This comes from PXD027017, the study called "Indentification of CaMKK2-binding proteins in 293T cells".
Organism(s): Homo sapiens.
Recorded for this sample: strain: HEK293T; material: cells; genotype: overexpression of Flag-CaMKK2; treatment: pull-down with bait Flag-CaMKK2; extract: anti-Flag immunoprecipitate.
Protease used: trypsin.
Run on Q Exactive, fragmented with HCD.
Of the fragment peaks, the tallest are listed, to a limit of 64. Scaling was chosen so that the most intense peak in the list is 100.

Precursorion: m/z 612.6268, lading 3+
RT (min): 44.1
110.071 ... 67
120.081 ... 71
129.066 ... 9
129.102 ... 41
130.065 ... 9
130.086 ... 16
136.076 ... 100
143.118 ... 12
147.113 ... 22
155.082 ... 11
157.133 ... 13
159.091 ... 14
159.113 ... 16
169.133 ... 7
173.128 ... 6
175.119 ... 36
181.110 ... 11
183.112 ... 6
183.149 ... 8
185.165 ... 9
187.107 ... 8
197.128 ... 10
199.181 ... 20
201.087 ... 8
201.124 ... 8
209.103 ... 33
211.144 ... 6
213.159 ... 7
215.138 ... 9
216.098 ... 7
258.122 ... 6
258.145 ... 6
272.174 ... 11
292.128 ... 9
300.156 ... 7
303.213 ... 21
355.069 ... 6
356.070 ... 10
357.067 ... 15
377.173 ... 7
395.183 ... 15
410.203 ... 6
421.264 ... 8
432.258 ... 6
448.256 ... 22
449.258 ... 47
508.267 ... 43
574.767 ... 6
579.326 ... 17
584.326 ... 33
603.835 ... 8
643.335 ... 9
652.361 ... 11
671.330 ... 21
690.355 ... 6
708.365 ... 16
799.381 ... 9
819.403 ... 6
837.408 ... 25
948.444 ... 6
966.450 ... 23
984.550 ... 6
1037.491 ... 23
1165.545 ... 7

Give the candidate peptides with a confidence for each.
HAWLYQAEEEFEKR
Confidence: 99%

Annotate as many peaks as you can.
110.071 -> Imm-H; 120.081 -> Imm-F; 136.076 -> Imm-Y; 159.091 -> Imm-W; 175.119 -> y1; 181.110 -> a2; 201.087 -> internal-AE; 209.103 -> b2; 258.122 -> internal-AW; 258.145 -> internal-EK; 292.128 -> internal-YQ; 303.213 -> y2; 377.173 -> b3-H2O; 395.183 -> b3; 410.203 -> y6-H2O++; 432.258 -> y3; 508.267 -> b4; 574.767 -> y9-NH3++; 579.326 -> y4; 643.335 -> a5; 671.330 -> b5; 690.355 -> y5-H2O; 708.365 -> y5; 799.381 -> b6; 819.403 -> y6-H2O; 837.408 -> y6; 948.444 -> y7-H2O; 966.450 -> y7; 1037.491 -> y8; 1165.545 -> y9